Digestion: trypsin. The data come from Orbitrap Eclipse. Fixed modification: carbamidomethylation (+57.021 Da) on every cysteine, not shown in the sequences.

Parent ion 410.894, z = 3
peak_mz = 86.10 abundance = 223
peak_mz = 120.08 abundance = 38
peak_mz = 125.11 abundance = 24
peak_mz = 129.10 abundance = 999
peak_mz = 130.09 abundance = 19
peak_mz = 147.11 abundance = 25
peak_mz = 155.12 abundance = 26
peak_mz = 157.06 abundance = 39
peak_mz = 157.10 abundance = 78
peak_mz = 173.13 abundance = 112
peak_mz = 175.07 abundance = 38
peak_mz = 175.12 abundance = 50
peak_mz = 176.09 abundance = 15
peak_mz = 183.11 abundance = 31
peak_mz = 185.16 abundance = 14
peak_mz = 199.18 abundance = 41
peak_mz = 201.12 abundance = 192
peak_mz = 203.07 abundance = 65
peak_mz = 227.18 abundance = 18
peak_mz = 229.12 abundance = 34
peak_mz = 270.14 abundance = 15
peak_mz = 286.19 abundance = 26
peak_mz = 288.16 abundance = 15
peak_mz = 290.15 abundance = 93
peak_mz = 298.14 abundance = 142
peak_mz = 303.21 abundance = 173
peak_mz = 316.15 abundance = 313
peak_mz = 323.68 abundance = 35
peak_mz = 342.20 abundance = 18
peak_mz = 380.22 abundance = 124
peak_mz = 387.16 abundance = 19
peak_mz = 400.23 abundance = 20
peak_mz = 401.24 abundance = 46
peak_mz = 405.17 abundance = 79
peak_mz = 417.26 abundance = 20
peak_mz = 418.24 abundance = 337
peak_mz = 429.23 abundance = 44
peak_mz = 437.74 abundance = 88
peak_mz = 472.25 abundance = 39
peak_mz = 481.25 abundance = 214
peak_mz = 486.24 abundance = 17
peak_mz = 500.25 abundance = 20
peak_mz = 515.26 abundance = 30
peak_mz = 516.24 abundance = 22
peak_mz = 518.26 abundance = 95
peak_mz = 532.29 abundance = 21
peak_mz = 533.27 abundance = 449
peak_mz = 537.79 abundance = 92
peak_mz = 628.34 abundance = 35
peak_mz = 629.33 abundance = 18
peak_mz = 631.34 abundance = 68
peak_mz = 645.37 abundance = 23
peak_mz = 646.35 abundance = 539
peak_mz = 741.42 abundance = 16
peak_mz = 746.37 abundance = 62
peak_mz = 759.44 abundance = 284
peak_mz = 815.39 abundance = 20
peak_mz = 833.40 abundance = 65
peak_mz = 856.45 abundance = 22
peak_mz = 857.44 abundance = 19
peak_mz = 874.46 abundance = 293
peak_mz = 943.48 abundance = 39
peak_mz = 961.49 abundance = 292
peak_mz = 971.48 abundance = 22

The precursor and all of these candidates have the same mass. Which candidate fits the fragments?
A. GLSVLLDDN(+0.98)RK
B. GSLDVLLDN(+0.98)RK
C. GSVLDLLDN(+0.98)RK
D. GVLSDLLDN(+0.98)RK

Option D, GVLSDLLDN(+0.98)RK. In terms of matched b and y ions, the counts are 6 for A, 9 for B, 11 for C and 14 for D.

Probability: 99%
Fragment ions: 86.10 is imm(L/I) | 129.10 is a2 | 130.09 is y1-NH3 | 147.11 is y1 | 157.10 is b2 | 173.13 is int. LS-CO | 175.07 is int. SD-CO | 183.11 is int. LS-H2O | 199.18 is int. LL-CO | 201.12 is int. LS | 203.07 is int. SD | 227.18 is int. LL | 229.12 is int. DL | 286.19 is y2-NH3 | 298.14 is int. LSD-H2O | 303.21 is y2 | 316.15 is int. LSD | 323.68 is y5(2+) | 342.20 is int. DLL | 380.22 is y6(2+) | 387.16 is int. DN(+0.98)R | 400.23 is y3-H2O | 418.24 is y3 | 429.23 is int. LSDL | 437.74 is y7(2+) | 481.25 is y8(2+) | 500.25 is int. LDN(+0.98)R | 515.26 is y4-H2O | 516.24 is y4-NH3 | 533.27 is y4 | 537.79 is y9(2+) | 628.34 is y5-H2O | 629.33 is y5-NH3 | 646.35 is y5 | 741.42 is y6-H2O | 759.44 is y6 | 856.45 is y7-H2O | 857.44 is y7-NH3 | 874.46 is y7 | 943.48 is y8-H2O | 961.49 is y8